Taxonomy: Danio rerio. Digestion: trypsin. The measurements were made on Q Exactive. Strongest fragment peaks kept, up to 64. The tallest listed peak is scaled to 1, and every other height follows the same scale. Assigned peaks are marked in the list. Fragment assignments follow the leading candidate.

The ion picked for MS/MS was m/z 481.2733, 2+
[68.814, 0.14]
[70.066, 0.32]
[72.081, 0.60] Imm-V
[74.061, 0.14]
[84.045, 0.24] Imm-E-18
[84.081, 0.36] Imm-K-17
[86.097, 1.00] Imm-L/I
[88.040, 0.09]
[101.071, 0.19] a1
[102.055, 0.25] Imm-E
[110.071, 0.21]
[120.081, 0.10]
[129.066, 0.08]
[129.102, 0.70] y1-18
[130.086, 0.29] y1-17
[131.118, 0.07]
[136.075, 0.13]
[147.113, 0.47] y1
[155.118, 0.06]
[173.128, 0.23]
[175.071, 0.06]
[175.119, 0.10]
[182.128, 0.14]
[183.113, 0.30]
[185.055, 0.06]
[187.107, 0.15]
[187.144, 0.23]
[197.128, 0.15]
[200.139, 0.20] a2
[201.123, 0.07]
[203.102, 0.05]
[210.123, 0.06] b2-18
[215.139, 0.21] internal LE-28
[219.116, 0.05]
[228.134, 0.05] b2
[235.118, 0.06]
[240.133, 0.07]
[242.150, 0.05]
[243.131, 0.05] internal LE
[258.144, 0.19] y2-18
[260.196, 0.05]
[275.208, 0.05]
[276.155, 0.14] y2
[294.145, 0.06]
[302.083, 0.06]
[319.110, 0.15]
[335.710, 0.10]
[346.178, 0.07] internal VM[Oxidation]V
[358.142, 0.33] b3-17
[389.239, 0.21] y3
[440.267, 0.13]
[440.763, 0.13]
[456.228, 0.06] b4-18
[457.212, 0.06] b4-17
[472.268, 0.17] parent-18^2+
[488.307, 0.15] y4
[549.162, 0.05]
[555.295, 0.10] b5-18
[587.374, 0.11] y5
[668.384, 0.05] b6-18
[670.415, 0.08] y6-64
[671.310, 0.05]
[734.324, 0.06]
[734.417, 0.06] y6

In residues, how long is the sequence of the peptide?
It contains 8 residues.

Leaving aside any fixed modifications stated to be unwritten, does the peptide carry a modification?
Yes; oxidation on M3.

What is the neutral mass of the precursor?
It comes to 960.532 Da, via (m/z − 1.00728) × 2.

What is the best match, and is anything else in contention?
  QVM[Oxidation]VVLEK (99%)

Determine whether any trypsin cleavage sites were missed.
No missed sites.

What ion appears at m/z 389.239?
Peak at m/z 389.239, assigned y3: the last 3 residues (LEK), charge 1+.